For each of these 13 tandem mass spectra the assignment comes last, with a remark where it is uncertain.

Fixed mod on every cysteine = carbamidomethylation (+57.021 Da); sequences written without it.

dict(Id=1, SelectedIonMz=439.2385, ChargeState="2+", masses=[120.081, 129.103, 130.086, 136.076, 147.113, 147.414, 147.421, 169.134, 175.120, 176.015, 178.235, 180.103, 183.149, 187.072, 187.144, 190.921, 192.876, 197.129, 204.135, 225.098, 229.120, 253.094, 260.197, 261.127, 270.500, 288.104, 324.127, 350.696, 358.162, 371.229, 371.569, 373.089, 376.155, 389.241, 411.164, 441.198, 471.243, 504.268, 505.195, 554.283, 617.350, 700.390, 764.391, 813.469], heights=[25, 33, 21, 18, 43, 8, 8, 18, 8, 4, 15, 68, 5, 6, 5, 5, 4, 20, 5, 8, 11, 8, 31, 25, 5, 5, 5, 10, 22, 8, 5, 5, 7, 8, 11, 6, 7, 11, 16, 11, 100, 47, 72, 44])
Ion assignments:
y1 +K 147.113
y2 +L 260.197
y3 +E 389.241
y4 +D 504.268
y5 +L 617.350
y6 +M(ox) 764.391
b2 +LM(ox) 261.127
y1-H2O 129.103
y1-NH3 130.086
y3-H2O 371.229
y6-CH4SO 700.390
b2-CH4SO 197.129
b5-CH4SO 554.283
int LDE 358.162
int M(ox)LD 376.155
int LDEL 471.243
int M(ox)LDE 505.195
Assignment: LM(ox)LDELK
Match confidence: 98%
Close rivals: none
Species: Trichoplusia ni
Order taken from the database: none

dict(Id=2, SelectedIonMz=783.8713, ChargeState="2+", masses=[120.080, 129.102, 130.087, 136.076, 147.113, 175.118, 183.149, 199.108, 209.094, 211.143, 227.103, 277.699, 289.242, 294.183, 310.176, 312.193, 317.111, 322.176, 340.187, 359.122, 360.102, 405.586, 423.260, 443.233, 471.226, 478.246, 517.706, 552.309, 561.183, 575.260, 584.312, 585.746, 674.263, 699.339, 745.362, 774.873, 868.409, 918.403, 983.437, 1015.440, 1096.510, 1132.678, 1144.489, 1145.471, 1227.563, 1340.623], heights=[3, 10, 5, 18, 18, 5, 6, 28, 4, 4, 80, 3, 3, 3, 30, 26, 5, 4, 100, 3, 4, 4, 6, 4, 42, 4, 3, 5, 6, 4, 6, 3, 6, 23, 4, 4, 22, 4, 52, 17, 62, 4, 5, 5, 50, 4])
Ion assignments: nothing assigned
Assignment: no confident match

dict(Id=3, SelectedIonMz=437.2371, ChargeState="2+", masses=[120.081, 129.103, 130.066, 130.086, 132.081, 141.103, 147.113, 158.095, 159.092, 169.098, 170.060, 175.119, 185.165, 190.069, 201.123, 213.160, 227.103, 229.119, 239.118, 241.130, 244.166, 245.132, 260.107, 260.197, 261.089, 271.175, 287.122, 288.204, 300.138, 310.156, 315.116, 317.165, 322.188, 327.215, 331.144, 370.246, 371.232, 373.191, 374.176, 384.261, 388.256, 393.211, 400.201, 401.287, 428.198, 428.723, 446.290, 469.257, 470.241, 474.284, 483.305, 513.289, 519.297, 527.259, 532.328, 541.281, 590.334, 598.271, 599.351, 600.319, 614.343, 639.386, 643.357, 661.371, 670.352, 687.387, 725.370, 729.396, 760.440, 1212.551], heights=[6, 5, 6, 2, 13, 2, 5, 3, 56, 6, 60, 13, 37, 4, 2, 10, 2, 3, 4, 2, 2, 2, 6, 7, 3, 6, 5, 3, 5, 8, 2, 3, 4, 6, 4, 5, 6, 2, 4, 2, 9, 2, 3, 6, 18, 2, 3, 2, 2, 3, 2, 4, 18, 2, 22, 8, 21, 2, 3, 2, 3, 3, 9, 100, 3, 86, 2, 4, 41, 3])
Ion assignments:
y1 +K 147.113
y2 +L 260.197
y3 +Q 388.256
y4 +M 519.297
y5 +A 590.334
y6 +P 687.387
y1-H2O 129.103
y1-NH3 130.086
y3-H2O 370.246
y3-NH3 371.232
parent-NH3^2 428.723
int PAM 300.138
int AMQ 331.144
int MQL 373.191
int PAMQ 428.198
int PAMQL 541.281
imm. W 159.092
Assignment: WPAMQLK
Match confidence: 99%
Close rivals: none
Species: Trichoplusia ni
Order taken from the database: none

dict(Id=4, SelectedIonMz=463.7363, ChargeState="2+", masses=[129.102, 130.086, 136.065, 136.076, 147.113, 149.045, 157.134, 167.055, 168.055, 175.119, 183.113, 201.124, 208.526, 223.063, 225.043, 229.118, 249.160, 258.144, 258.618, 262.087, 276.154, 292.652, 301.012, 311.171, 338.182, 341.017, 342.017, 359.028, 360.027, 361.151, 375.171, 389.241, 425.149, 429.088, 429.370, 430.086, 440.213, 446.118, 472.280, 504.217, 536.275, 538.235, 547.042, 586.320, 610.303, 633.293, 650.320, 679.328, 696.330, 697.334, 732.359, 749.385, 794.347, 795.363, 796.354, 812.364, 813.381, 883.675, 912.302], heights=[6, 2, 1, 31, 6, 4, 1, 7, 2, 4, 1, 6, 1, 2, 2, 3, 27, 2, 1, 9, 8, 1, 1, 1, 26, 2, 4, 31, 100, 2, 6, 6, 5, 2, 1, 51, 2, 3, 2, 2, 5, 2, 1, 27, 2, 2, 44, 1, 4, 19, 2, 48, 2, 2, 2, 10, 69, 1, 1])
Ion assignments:
y1 +K 147.113
y2 +E 276.154
y3 +L 389.241
y4 +M(ox) 536.275
y5 +N 650.320
y6 +Y 813.381
b4 538.235
y1-H2O 129.102
y1-NH3 130.086
y2-H2O 258.144
y4-CH4SO 472.280
y5-CH4SO 586.320
y5-NH3 633.293
y6-CH4SO 749.385
y6-H2O 795.363
y6-NH3 796.354
a2 249.160
int NM(ox)L 375.171
int YNM(ox) 425.149
imm. Y 136.076
Assignment: IYNM(ox)LEK
Match confidence: 99%
Close rivals: none
Species: Trichoplusia ni
Order taken from the database: none

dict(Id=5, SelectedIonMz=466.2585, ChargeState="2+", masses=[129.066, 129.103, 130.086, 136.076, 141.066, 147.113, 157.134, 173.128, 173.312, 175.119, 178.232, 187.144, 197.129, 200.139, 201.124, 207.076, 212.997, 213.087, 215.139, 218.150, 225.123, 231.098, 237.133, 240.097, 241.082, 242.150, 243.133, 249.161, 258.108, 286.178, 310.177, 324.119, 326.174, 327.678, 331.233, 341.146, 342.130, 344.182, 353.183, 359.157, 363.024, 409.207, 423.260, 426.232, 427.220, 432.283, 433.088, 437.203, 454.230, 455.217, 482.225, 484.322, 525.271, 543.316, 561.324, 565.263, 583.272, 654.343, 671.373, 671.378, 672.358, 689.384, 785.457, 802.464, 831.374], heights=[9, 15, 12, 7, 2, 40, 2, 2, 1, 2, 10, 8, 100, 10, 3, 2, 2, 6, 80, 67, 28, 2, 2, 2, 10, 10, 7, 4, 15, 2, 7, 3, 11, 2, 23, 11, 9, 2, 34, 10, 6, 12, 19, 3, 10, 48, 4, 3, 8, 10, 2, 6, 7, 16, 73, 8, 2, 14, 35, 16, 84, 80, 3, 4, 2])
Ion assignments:
y1 +K 147.113
y2 +A 218.150
y3 +I 331.233
y4 +T 432.283
y5 +E 561.324
y6 +Q 689.384
y7 +L 802.464
b2 +EL 243.133
y1-H2O 129.103
y1-NH3 130.086
y2-H2O 200.139
y2-NH3 201.124
y5-H2O 543.316
y6-H2O 671.373
y6-NH3 672.358
b2-H2O 225.123
b3-H2O 353.183
b4-H2O 482.225
b5-H2O 583.272
a2 215.139
int ET-H2O 213.087
int ET 231.098
int QE-H2O 240.097
int LQ 242.150
int QE 258.108
int TIA 286.178
int ETI-H2O 326.174
int QET-H2O 341.146
int ETI 344.182
int QET 359.157
Assignment: ELQETIAK
Match confidence: 99%
Close rivals: none
Species: Trichoplusia ni
Order taken from the database: none

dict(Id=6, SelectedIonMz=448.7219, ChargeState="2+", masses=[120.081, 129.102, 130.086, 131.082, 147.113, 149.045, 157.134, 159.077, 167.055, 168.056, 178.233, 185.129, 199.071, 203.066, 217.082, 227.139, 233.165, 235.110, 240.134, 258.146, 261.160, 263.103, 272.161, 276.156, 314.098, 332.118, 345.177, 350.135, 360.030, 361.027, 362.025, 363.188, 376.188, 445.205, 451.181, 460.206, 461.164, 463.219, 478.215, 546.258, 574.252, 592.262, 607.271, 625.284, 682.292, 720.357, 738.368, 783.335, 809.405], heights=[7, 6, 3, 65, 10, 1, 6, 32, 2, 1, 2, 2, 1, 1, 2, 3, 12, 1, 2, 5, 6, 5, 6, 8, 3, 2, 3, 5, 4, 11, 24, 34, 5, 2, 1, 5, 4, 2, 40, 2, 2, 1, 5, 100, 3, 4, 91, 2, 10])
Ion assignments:
y1 +K 147.113
y2 +E 276.156
y3 +S 363.188
y4 +D 478.215
y5 +F 625.284
y6 +L 738.368
y7 +A 809.405
b2 +SA 159.077
b3 +L 272.161
y1-H2O 129.102
y1-NH3 130.086
y2-H2O 258.146
y3-H2O 345.177
y4-H2O 460.206
y5-H2O 607.271
y6-H2O 720.357
a2 131.082
int AL-CO 157.134
int AL 185.129
int SE-H2O 199.071
int DS 203.066
int SE 217.082
int LF-CO 233.165
int FD-CO 235.110
int LF 261.160
int FD 263.103
int FDS 350.135
int LFD 376.188
int LFDS 463.219
imm. F 120.081
Assignment: SALFDSEK
Match confidence: 99%
Close rivals: none
Order taken from the database: none

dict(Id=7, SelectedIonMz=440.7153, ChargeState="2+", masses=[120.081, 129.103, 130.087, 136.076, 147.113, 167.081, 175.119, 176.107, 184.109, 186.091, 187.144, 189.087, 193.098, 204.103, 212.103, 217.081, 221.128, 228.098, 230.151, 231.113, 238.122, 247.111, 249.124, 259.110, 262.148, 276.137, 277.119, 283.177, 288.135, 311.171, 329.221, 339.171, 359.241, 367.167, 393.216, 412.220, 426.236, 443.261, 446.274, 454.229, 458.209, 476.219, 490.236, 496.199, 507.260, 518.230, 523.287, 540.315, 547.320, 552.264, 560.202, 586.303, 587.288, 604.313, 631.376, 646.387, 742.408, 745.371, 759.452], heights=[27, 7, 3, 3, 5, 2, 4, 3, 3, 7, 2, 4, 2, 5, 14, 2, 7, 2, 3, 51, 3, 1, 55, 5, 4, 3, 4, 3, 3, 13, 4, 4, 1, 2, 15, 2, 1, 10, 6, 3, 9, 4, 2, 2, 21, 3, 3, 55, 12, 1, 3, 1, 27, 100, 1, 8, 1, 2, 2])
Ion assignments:
y1 +K 147.113
y3 +VM(ox) 393.216
y4 +N 507.260
y5 +P 604.313
b2 +EF 277.119
b5 +PNV 587.288
y1-H2O 129.103
y1-NH3 130.087
y2-CH4SO 230.151
y2-H2O 276.137
y3-CH4SO 329.221
y4-CH4SO 443.261
y4-NH3 490.236
y5-CH4SO 540.315
b2-H2O 259.110
a2 249.124
int PN-CO 184.109
int PN 212.103
int VM(ox) 247.111
int PNV 311.171
int PNVM(ox) 458.209
imm. F 120.081
Assignment: EFPNVM(ox)K
Match confidence: 85%
Close rivals: other - 15%
Species: Trichoplusia ni
Order taken from the database: E1-F2

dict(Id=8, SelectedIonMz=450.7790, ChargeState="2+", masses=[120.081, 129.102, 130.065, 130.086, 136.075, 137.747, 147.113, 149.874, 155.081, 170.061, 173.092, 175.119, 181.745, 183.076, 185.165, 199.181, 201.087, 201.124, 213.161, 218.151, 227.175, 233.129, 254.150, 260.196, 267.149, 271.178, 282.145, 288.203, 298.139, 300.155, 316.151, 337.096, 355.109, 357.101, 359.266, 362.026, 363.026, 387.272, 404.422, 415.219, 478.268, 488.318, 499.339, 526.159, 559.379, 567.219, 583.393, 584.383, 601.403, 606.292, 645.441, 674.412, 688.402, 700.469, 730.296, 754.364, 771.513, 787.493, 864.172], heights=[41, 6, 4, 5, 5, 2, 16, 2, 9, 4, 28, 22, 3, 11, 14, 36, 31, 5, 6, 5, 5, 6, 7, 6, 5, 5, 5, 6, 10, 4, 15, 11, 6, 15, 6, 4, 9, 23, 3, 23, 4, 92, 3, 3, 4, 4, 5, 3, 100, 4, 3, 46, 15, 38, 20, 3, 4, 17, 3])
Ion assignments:
y1 +R 175.119
y2 +L 288.203
y3 +V 387.272
y4 +T 488.318
y5 +L 601.403
y6 +V 700.469
y7 +A 771.513
b2 +EA 201.087
b3 +V 300.155
y2-NH3 271.178
y5-H2O 583.393
y5-NH3 584.383
b2-H2O 183.076
b3-H2O 282.145
a2 173.092
int VL-CO 185.165
int TV 201.124
int VL 213.161
Assignment: EAVLTVLR
Match confidence: 98%
Close rivals: none
Order taken from the database: none

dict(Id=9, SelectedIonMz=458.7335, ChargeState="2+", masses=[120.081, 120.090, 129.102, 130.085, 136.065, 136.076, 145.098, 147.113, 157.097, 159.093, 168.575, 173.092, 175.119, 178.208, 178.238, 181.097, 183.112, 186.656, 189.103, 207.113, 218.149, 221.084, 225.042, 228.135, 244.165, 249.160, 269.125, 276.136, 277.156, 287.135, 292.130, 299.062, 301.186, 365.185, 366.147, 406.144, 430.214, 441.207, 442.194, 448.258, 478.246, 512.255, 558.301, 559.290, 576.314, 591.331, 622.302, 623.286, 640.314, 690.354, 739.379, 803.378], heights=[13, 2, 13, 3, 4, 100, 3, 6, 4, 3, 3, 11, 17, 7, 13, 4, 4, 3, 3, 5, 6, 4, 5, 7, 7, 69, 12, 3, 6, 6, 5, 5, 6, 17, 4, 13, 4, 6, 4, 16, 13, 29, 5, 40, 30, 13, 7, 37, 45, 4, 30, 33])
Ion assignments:
y1 +K 147.113
y2 +A 218.149
y3 +M(ox) 365.185
y4 +F 512.255
y5 +Q 640.314
y6 +Y 803.378
b2 +LY 277.156
y1-H2O 129.102
y1-NH3 130.085
y3-CH4SO 301.186
y4-CH4SO 448.258
y5-CH4SO 576.314
y5-NH3 623.286
y6-CH4SO 739.379
a2 249.160
int QF 276.136
int YQ 292.130
int FM(ox)A 366.147
imm. F 120.081
imm. Y 136.076
Assignment: LYQFM(ox)AK
Match confidence: 98%
Close rivals: none
Order taken from the database: none

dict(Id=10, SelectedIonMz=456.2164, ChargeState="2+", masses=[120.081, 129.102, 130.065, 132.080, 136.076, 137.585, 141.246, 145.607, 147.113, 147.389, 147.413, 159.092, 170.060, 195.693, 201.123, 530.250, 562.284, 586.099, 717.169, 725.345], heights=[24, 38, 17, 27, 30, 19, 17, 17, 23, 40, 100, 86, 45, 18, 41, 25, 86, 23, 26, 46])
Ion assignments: nothing assigned
Assignment: no peptide assigned

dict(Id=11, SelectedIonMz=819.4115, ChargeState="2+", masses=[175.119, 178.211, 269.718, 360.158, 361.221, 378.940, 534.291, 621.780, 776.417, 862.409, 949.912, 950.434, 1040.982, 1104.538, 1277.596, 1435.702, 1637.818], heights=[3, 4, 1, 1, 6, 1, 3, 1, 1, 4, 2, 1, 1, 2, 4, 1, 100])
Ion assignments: nothing assigned
Assignment: none found

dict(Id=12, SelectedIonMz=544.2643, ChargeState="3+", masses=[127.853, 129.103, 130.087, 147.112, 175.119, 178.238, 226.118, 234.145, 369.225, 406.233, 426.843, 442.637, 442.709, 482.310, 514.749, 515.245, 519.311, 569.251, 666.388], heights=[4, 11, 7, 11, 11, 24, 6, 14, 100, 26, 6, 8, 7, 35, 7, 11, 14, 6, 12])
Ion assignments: nothing assigned
Assignment: unassigned

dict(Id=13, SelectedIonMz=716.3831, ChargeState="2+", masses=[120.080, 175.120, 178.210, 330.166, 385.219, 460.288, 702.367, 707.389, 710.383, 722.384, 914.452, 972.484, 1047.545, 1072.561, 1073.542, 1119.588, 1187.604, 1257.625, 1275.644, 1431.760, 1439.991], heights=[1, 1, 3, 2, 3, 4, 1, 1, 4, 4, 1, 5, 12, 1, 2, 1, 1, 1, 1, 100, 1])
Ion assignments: nothing assigned
Assignment: no reliable match

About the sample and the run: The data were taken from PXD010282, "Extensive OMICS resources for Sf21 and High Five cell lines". Species in the dataset: Spodoptera frugiperda and Trichoplusia ni. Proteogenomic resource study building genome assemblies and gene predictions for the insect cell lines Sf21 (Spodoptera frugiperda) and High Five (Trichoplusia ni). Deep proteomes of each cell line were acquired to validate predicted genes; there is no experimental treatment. Proteolysis was carried out with trypsin. Charge deconvolution was applied to those fragments whose charge was readable.